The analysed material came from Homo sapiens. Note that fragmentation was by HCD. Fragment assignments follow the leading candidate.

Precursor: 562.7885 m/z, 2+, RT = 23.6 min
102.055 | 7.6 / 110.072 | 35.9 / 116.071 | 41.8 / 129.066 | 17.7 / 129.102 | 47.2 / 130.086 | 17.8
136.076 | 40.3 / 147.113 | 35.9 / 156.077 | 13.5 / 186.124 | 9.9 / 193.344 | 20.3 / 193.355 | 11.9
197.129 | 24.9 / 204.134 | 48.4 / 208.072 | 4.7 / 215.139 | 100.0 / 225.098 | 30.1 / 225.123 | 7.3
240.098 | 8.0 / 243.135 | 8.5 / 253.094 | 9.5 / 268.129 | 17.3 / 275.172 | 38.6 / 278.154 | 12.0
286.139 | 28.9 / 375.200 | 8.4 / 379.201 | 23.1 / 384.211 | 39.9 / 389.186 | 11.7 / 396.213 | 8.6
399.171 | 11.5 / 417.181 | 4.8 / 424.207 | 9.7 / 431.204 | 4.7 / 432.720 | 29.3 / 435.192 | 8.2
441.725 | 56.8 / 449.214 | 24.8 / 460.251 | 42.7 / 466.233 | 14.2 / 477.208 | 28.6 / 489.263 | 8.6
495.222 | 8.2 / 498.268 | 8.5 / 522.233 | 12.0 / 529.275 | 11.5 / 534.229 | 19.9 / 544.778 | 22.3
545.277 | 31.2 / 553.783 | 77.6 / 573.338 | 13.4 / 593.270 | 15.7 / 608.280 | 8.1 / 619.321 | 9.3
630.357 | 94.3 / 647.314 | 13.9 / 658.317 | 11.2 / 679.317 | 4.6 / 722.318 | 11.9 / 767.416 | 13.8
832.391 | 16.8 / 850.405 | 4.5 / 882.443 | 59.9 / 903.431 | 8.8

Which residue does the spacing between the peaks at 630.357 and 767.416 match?
A residue mass of 137.059, that of histidine (H), matches the observed gap of 137.059.

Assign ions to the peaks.
147.113: y1 +K | 204.134: y2 +G | 275.172: y3 +A | 460.251: y5 +GQ | 573.338: y6 +I | 630.357: y7 +G | 767.416: y8 +H | 384.211: y8^2 | 882.443: y9 +N(deam) | 441.725: y9^2 | 498.268: y10^2 +I | 243.135: b2 +EI | 495.222: b4 +N(deam)H | 850.405: b8 | 129.102: y1-18 | 130.086: y1-17 | 186.124: y2-18 | 225.123: b2-18 | 477.208: b4-18 | 534.229: b5-18 | 647.314: b6-18 | 832.391: b8-18 | 903.431: b9-18 | 102.055: a1 | 215.139: a2 | 553.783: prec-18^2 | 129.066: internal AG | 225.098: internal N(deam)H-28 | 253.094: internal N(deam)H | 110.072: imm(H)

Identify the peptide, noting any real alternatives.
EIN(deam)HGIGQAGK
Match probability: 99%
Other possibilities: -

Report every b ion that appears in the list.
b2, b4 and b8.

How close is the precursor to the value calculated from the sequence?
Theoretical m/z 562.7884; mass error +0.2 ppm.